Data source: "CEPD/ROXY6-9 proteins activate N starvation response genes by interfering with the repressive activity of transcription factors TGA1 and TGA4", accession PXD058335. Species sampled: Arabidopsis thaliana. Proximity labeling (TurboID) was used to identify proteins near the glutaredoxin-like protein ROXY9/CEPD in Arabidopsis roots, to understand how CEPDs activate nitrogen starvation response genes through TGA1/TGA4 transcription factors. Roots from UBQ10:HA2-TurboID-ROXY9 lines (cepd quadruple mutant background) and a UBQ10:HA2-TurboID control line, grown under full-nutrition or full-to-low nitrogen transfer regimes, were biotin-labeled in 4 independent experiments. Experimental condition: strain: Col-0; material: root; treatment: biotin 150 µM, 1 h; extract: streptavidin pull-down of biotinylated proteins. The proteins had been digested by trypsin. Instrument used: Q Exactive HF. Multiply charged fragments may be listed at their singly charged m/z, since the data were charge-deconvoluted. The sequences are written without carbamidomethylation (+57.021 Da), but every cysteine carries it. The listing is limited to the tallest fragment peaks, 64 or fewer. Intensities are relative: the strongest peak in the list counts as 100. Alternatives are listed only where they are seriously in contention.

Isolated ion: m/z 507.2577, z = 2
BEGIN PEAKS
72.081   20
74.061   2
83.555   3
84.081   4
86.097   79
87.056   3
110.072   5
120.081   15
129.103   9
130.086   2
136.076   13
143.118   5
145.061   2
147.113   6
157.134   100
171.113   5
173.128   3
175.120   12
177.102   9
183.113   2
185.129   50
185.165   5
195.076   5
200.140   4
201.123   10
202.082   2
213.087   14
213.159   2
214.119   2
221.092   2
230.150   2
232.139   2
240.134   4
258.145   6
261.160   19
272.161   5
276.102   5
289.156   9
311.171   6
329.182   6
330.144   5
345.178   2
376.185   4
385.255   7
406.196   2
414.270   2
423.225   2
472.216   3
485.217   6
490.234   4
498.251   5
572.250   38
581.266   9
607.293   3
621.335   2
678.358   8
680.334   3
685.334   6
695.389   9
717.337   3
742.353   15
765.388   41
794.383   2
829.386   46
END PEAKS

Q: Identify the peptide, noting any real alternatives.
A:
  ALSGISYM[Oxidation]R [99%]

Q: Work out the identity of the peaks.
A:
157.134	a(2)
86.097	immonium L/I
185.129	b(2)
829.386	y(7)
765.388	y(7)-CH4SO
572.250	y(4)
742.353	y(6)
136.076	immonium Y
175.120	y(1)
201.123	LS internal
678.358	y(6)-CH4SO
258.145	LSG internal
311.171	b(4)-H2O
685.334	y(5)
485.217	y(3)
329.182	b(4)
143.118	GI-CO internal
272.161	b(3)
498.251	precursor-H2O++
171.113	GI internal
240.134	LSG-H2O internal
173.128	LS-CO internal
345.178	SGIS internal
183.113	LS-H2O internal
145.061	SG internal
621.335	y(5)-CH4SO
406.196	y(7)-H2O++

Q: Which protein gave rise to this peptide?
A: Mediator of RNA polymerase II transcription subunit 13 (MED13, F4I096), residues 139 to 147 (not unique: other genes encoding it, 4).